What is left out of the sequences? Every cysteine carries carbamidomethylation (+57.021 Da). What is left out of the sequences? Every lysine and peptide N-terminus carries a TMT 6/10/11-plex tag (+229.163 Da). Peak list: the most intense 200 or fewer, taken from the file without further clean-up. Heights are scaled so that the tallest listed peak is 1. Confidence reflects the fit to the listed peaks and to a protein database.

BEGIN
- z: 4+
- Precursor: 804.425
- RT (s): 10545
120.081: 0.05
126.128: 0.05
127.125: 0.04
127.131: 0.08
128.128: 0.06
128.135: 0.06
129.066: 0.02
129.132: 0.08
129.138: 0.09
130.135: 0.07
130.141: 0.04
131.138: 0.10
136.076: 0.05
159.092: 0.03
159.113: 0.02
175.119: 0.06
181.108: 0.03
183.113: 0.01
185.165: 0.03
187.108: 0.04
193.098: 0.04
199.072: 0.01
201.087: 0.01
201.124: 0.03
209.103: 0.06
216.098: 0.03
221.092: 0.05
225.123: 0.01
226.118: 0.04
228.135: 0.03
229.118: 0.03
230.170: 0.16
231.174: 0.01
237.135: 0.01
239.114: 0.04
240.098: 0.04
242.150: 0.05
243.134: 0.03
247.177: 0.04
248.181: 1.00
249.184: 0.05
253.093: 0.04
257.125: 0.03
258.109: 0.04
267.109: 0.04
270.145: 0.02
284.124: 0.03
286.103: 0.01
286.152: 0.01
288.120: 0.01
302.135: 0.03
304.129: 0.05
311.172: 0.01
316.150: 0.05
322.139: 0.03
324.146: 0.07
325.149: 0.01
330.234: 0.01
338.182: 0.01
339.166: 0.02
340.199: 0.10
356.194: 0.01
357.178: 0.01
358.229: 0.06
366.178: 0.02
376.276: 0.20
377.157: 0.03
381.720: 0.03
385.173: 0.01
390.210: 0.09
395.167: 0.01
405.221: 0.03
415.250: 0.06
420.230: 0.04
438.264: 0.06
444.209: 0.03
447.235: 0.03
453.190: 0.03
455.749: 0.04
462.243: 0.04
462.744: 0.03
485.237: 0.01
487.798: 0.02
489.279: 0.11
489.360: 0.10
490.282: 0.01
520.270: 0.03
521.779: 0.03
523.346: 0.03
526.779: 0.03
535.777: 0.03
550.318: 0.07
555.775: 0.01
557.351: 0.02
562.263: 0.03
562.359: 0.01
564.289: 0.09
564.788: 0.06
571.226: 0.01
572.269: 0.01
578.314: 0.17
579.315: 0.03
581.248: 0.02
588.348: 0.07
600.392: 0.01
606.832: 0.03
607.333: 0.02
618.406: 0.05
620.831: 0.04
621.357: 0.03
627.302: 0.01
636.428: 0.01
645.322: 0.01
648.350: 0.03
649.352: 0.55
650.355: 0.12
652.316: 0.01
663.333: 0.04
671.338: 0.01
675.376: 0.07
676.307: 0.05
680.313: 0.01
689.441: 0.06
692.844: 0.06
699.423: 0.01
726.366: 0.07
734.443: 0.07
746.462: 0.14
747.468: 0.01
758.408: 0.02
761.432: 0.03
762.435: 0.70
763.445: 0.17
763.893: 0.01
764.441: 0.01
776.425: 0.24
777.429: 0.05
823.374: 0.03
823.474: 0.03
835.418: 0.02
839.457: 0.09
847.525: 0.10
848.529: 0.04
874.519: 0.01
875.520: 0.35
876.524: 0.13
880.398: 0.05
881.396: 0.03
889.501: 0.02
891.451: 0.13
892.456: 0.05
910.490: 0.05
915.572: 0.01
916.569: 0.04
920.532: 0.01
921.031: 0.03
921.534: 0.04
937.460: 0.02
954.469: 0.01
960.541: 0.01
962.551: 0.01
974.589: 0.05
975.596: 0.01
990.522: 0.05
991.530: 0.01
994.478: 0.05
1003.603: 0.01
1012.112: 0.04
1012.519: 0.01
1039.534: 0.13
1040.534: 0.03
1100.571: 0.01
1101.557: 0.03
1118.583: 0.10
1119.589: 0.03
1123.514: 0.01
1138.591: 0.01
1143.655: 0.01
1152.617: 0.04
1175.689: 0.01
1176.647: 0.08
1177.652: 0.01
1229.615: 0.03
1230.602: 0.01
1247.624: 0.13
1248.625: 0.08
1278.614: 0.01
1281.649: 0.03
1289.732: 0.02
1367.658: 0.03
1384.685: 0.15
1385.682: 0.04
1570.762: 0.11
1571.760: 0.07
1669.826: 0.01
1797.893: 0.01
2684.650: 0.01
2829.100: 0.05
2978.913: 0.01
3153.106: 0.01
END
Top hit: QGYALLVSDLQQVWHEQVDTSVVSQR
Match probability: 0.99
PTMs: only the fixed ones
Theoretical neutral mass: 3213.6621 Da
Share of listed intensity explained: 59%
Backbone bonds with an ion: 23 of 25
Order taken from the database: S8-D9, S24-Q25
Explained peaks:
126.128 → reporter ion
127.125 → reporter ion
127.131 → reporter ion
128.128 → reporter ion
128.135 → reporter ion
129.132 → reporter ion
129.138 → reporter ion
130.135 → reporter ion
130.141 → reporter ion
131.138 → reporter ion
136.076 → Y immonium
159.092 → W immonium
159.113 → VS-CO internal
175.119 → y1
187.108 → VS internal
193.098 → GY-CO internal
201.124 → DL-CO internal
216.098 → SQ internal
221.092 → GY internal
228.135 → QV internal
229.118 → DL internal
230.170 → intact tag
231.174 → intact tag+i
239.114 → HE-CO internal
240.098 → EQ-H2O internal
242.150 → LQ internal
257.125 → QQ internal
258.109 → EQ internal
267.109 → HE internal
284.124 → VSD-H2O internal
286.152 → y2-NH3
302.135 → VSD internal
316.150 → SDL internal
324.146 → WH internal
325.149 → WH internal+i
330.234 → a1
356.194 → QQV internal
357.178 → DLQ internal
358.229 → b1
377.157 → HEQ-H2O internal
390.210 → y3
395.167 → HEQ internal
415.250 → b2
444.209 → SDLQ internal
453.190 → WHE internal
485.237 → DLQQ internal
489.279 → y4
490.282 → y4+i
550.318 → a3
578.314 → b3
579.315 → b3+i
581.248 → WHEQ internal
588.348 → y5
621.357 → a4
649.352 → b4
650.355 → b4+i
675.376 → y6
692.844 → y12^2
734.443 → a5
762.435 → b5
763.445 → b5+i
776.425 → y7
777.429 → y7+i
835.418 → y14^2
847.525 → a6
848.529 → a6+i
875.520 → b6
876.524 → b6+i
891.451 → y8
892.456 → y8+i
954.469 → y16-H2O^2
974.589 → b7
975.596 → b7+i
990.522 → y9
991.530 → y9+i
1100.571 → y10-H2O
1101.557 → y10-NH3
1118.583 → y10
1119.589 → y10+i
1176.647 → b9
1177.652 → b9+i
1229.615 → y11-H2O
1230.602 → y11-NH3
1247.624 → y11
1248.625 → y11+i
1289.732 → b10
1367.658 → y12-NH3
1384.685 → y12
1385.682 → y12+i
1570.762 → y13
1571.760 → y13+i
1669.826 → y14
1797.893 → y15

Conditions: Biological source: Homo sapiens. The sample: material: lung tissue; clinical group: never-smoker lung adenocarcinoma without EGFR or ALK alteration; extract: tryptic peptides, high-pH reversed-phase fraction, global proteome; fraction: 23. The digesting enzyme was trypsin. Instrument used: Q Exactive. Fragmentation used: HCD.